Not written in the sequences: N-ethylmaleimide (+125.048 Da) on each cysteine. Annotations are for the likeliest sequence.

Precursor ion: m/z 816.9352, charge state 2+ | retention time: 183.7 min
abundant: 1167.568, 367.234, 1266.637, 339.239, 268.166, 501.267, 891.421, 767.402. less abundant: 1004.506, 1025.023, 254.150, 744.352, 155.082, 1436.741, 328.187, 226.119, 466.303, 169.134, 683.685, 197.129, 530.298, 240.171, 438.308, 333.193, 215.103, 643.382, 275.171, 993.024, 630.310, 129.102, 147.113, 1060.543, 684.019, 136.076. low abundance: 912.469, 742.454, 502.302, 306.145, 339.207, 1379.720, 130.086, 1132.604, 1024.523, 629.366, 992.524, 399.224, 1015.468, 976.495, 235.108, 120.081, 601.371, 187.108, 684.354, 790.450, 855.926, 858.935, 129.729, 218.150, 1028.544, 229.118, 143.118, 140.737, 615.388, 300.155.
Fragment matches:
120.08  immonium F
129.10  y1-H2O
130.09  y1-NH3
136.08  immonium Y
147.11  y1
155.08  internal PG
169.13  a2
197.13  b2
218.15  y2
254.15  b3
268.17  internal PGI
275.17  y3
339.24  a4
367.23  b4
438.31  a5
466.30  b5
501.27  y5
530.30  internal PGIVY
601.37  a6
629.37  b6
630.31  y6
643.38  internal PGIVYL
742.45  b7
744.35  y7
767.40  y14 2+
891.42  y8
1004.51  y9
1132.60  b10
1167.57  y10
1266.64  y11
1379.72  y12
1436.74  y13
Interpretation: VPGIVYLFNEPEGAK
Probability: 99%
Mods: none | Chemical formula: C77H117N17O22 | Calculated mass: 1631.8559 Da | Share of listed intensity explained: 75% | Bonds covered: 13 of 14 | Source protein: Nucleoporin Ndc1 (Ndc1, Q9VCG4) | Residues: 453-467 | Species: Drosophila melanogaster | Observed mass: 1631.856 Da | Order not shown by the fragments: P11-E12

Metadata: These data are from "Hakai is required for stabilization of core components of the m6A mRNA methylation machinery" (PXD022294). Organism of origin: Drosophila melanogaster. Recorded for this sample: strain: S2R+; material: cells; genotype: control knockdown (lacZ dsRNA). The protease here was trypsin. MS/MS on Q Exactive Plus, fragmentation by HCD.